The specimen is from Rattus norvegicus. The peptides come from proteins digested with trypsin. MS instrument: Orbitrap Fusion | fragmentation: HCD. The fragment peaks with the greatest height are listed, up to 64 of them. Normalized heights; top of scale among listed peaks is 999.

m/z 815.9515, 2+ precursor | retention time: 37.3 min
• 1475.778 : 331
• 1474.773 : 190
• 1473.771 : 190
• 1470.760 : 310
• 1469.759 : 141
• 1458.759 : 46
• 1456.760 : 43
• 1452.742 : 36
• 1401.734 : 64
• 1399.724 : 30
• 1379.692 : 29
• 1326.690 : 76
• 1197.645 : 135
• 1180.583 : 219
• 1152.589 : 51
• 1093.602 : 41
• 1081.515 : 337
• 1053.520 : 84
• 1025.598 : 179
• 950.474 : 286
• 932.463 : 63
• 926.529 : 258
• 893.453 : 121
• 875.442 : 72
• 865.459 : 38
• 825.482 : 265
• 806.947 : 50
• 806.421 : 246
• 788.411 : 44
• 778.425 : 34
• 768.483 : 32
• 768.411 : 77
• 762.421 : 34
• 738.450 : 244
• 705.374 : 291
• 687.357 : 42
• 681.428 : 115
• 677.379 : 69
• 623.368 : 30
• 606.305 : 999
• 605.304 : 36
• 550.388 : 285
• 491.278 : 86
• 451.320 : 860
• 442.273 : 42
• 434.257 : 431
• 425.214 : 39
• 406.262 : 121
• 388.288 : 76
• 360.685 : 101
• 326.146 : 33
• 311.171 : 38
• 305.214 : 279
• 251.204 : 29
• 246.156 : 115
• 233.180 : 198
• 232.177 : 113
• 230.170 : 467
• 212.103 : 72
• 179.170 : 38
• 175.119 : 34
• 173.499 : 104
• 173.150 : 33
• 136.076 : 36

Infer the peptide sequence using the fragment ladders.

Precursor (2+) at m/z 815.9515: neutral mass 1629.888 Da.

y-ion ladder, read starting at the C-terminus, from H2O plus a proton (19.018):
y1 451.320: +432.302 = K(+304.21)
y2 550.388: +99.068 = V
y3 681.428: +131.040 = M
y4 738.450: +57.022 = G
y5 825.482: +87.032 = S
y6 926.529: +101.047 = T
y7 1025.598: +99.069 = V
y9 1197.645: +172.047 = a gap that fits D + G (order open)
From the last y ion to the whole peptide (MH+): 433.25 = E with the terminal +304.21

For the b series, read from the N-terminus and start from a proton (1.007):
b1 434.257: +433.250 = E with the terminal +304.21
b2 491.278: +57.021 = G
b3 606.305: +115.027 = D
b4 705.374: +99.069 = V
b5 806.421: +101.047 = T
b6 893.453: +87.032 = S
b7 950.474: +57.021 = G
b8 1081.515: +131.041 = M
b9 1180.583: +99.068 = V
Going from the last b ion to the whole peptide (MH+ minus water): 432.30 = K(+304.21)

With a calculated mass of 1629.889 Da, [+304.2071]-EGDVTSGMVK[+304.2071] is the matched peptide.

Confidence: high, 99%
Explained peaks:
451.320	y1
550.388	y2
681.428	y3
738.450	y4
825.482	y5
926.529	y6
1025.598	y7
1197.645	y9
434.257	b1
491.278	b2
606.305	b3
705.374	b4
806.421	b5
893.453	b6
950.474	b7
1081.515	b8
1180.583	b9
687.357	b4-H2O
788.411	b5-H2O
875.442	b6-H2O
932.463	b7-H2O
406.262	a1
677.379	a4
778.425	a5
865.459	a6
1053.520	a8
1152.589	a9
806.947	p-H2O++
305.214	tag ion